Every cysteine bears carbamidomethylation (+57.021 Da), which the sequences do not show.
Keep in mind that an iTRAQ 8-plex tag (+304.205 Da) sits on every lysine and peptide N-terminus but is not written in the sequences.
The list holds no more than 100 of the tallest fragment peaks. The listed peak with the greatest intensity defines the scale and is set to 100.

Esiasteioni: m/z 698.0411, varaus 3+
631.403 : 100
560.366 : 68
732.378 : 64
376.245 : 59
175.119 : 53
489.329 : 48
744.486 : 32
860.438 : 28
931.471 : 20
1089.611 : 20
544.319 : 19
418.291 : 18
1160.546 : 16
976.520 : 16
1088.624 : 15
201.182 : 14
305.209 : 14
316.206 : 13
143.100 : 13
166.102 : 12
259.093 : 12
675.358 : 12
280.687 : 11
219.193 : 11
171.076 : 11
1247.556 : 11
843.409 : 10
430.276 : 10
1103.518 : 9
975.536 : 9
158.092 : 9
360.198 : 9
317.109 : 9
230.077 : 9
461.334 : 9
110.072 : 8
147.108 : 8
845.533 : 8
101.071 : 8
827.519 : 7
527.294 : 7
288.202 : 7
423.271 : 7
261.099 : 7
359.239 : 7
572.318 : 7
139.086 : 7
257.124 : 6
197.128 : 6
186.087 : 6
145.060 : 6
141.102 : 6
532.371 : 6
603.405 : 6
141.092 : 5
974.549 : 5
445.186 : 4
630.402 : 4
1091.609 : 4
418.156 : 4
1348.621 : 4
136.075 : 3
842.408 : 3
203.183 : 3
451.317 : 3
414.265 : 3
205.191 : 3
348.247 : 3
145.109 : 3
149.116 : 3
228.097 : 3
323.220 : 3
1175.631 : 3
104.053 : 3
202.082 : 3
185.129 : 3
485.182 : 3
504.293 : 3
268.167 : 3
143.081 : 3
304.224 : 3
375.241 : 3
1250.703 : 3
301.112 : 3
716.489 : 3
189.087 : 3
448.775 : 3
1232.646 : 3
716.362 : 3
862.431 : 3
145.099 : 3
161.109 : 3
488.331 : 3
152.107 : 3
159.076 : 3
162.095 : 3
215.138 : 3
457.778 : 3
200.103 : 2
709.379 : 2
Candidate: AIAALTSGGDAQGMNAAIR
Probability: 0.99
Calculated monoisotopic mass: 2091.1049 Da
Precursor mass error: -1.7 ppm
Cleavages seen: 17 of 18
Source protein: ATP-dependent 6-phosphofructokinase (PFK, A0A142G5I6)
Measured neutral mass: 2091.101 Da
Peaks accounted for:
ion	m/z
imm Q	101.071
imm M	104.053
int. AA	143.081
int. SG	145.060
y1-NH3	158.092
int. TS-H2O	171.076
y1	175.119
int. IA	185.129
int. QG	186.087
int. TS	189.087
int. LT-H2O	197.128
int. AQ	200.103
int. SGG	202.082
int. LT	215.138
int. GGD	230.077
int. AQG	257.124
y2	288.202
int. GGDA	301.112
cleaved tag	305.209
int. SGGD	317.109
a1	348.247
y3	359.239
b1	376.245
y4	430.276
a2	461.334
b2	489.329
y5-NH3	527.294
a3	532.371
y5	544.319
b3	560.366
b4	631.403
y6	675.358
a5	716.489
y7	732.378
b5	744.486
b6-H2O	827.519
y8-NH3	843.409
b6	845.533
y8	860.438
y9	931.471
y11	1103.518
y12	1160.546
y13	1247.556
y14	1348.621

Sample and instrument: Enzymatic digestion was performed using trypsin. The data come from Q Exactive.